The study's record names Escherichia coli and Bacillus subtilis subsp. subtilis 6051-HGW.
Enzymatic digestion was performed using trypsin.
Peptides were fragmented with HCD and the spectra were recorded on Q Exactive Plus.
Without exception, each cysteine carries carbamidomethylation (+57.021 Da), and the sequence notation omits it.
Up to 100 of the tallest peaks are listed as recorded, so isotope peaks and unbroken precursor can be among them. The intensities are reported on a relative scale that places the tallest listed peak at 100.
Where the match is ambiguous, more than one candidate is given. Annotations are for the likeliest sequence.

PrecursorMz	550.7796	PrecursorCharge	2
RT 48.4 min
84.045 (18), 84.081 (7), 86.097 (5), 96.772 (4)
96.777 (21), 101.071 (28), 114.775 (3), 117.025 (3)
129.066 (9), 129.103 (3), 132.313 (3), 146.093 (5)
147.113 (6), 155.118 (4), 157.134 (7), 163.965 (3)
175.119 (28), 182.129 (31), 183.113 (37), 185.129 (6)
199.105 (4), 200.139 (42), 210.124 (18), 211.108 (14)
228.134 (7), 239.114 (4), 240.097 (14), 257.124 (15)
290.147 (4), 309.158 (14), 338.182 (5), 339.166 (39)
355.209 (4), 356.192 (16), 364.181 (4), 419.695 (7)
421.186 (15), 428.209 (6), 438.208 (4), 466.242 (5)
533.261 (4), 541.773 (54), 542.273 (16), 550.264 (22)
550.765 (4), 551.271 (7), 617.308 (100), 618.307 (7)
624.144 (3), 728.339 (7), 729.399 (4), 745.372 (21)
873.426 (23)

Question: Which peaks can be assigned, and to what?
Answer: 175.119 is y1 +R; 290.147 is y2 +D; 421.186 is y3 +M; 617.308 is y5 +PV; 309.158 is y5²⁺; 745.372 is y6 +Q; 873.426 is y7 +Q; 228.134 is b2 +QV; 356.192 is b3 +Q; 728.339 is y6-NH3; 364.181 is y6-H2O²⁺; 428.209 is y7-H2O²⁺; 210.124 is b2-H2O; 211.108 is b2-NH3; 338.182 is b3-H2O; 339.166 is b3-NH3; 466.242 is b4-H2O; 101.071 is a1; 200.139 is a2; 541.773 is prec-H2O²⁺; 257.124 is internal QQ; 84.045 is immonium Q-NH3; 542.273 is prec-H2O²⁺ isotope; 618.307 is y5 isotope

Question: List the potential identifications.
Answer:
  QVQQPVMDR	secure, 99%